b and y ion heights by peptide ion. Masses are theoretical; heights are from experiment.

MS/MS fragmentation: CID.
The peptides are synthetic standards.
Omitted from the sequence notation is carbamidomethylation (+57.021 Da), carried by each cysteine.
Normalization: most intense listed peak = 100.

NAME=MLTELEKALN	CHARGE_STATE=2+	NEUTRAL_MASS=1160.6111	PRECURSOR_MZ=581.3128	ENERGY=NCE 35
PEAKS
245.132 -> 12 b2
246.145 -> 10 y2
287.663 -> 1 y5++
344.205 -> 1 y6++
346.180 -> 4 b3
423.225 -> 3 b7++
445.277 -> 31 y4
458.744 -> 10 b8++
459.251 -> 19 y8++
475.222 -> 100 b4
515.793 -> 32 y9++
574.320 -> 31 y5
588.306 -> 17 b5
687.404 -> 10 y6
717.349 -> 17 b6
816.446 -> 6 y7
845.444 -> 8 b7
916.481 -> 40 b8
917.494 -> 44 y8
1029.565 -> 51 b9
1030.578 -> 34 y9

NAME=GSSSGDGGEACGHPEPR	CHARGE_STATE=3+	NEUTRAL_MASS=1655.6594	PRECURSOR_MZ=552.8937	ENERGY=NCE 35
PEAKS
272.172 -> 19 y2
319.125 -> 4 b4
346.677 -> 4 y6++
426.693 -> 4 y7++
462.211 -> 23 y8++
491.173 -> 8 b6
498.267 -> 8 y4
526.733 -> 8 y9++
583.754 -> 96 y11++
641.267 -> 46 y12++
669.778 -> 92 y13++
693.255 -> 8 b15++
713.294 -> 100 y14++
756.810 -> 92 y15++

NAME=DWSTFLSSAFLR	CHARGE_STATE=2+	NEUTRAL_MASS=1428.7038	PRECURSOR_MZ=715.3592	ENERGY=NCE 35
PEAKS
288.203 -> 7 y2
302.114 -> 19 b2
340.690 -> 5 y6++
389.146 -> 7 b3
435.271 -> 49 y3
470.766 -> 5 y8++
490.193 -> 9 b4
506.309 -> 53 y4
564.806 -> 7 y10++
593.341 -> 63 y5
637.262 -> 23 b5
657.846 -> 19 y11++
680.373 -> 100 y6
750.346 -> 56 b6
793.457 -> 100 y7
837.378 -> 28 b7
924.410 -> 9 b8
940.525 -> 37 y8
995.447 -> 35 b9
1041.573 -> 33 y9
1128.605 -> 60 y10
1142.515 -> 19 b10
1255.599 -> 9 b11

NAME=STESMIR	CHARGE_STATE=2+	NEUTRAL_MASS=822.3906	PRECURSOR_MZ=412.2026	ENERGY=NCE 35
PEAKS
175.119 -> 10 y1
189.087 -> 31 b2
253.641 -> 1 y4++
288.203 -> 10 y2
318.130 -> 11 b3
368.687 -> 9 y6++
405.162 -> 5 b4
419.243 -> 8 y3
506.276 -> 40 y4
536.202 -> 4 b5
635.318 -> 100 y5
649.286 -> 5 b6

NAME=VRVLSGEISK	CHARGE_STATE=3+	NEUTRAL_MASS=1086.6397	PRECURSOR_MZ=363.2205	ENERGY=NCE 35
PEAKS
147.113 -> 12 y1
174.118 -> 10 y3++
234.145 -> 65 y2
238.639 -> 2 y4++
256.177 -> 18 b2
267.150 -> 35 y5++
278.184 -> 65 b5++
306.695 -> 14 b6++
310.666 -> 75 y6++
347.229 -> 100 y3
355.245 -> 49 b3
371.216 -> 22 b7++
416.742 -> 8 y8++
427.758 -> 10 b8++
468.329 -> 63 b4
471.274 -> 10 b9++
476.271 -> 27 y4
494.793 -> 8 y9++
533.293 -> 73 y5
555.361 -> 31 b5
612.383 -> 10 b6
620.325 -> 92 y6
741.425 -> 10 b7

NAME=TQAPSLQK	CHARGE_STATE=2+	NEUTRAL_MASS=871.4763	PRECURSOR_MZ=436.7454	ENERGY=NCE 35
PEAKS
147.113 -> 2 y1
230.114 -> 52 b2
301.151 -> 26 b3
386.222 -> 3 y7++
398.203 -> 2 b4
572.340 -> 43 y5
643.377 -> 100 y6
726.378 -> 2 b7